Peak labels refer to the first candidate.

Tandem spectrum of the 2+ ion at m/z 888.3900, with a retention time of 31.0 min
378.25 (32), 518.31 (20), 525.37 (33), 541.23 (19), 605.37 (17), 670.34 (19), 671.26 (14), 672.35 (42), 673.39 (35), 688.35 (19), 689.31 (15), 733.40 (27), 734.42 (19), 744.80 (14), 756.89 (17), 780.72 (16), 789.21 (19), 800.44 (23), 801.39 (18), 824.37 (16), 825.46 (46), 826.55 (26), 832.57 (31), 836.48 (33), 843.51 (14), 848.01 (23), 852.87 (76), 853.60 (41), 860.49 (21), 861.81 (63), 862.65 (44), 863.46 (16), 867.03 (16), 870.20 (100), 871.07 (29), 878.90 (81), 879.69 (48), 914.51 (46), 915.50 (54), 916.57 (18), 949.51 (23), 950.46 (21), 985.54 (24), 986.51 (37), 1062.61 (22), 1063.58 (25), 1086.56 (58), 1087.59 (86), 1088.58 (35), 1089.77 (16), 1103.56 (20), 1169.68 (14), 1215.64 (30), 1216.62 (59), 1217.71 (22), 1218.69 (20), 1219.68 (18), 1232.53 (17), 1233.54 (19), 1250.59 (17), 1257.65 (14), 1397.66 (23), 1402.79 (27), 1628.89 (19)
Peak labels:
* 1215.64 = y12
* 1628.89 = y15
* 789.21 = b6
* 1402.79 = b12
* 541.23 = y6-H2O
* 878.90 = prec-H2O++
Ranked matches:
- M[Oxidation]EM[Oxidation]HIDIEEGNAAGAR [0.90]
Calculated monoisotopic mass: 1774.7614 Da
Precursor mass error: +2.3 ppm
Explained intensity: 10%
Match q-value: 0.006
Precursor neutral mass: 1774.765 Da
Residues the ladder does not order: E2-H4, I5-D6, I7-A12, A13-R16

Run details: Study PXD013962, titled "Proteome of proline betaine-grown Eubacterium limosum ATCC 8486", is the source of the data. Taxon: Eubacterium limosum. Sample details: strain: ATCC 8486; material: cells; medium: defined medium with 50 mM proline betaine; treatment: growth substrate proline betaine. Proteins were subjected to digestion with trypsin. Tandem mass spectra were obtained on Orbitrap Fusion. Expect fragment mass errors of up to 0.5 m/z.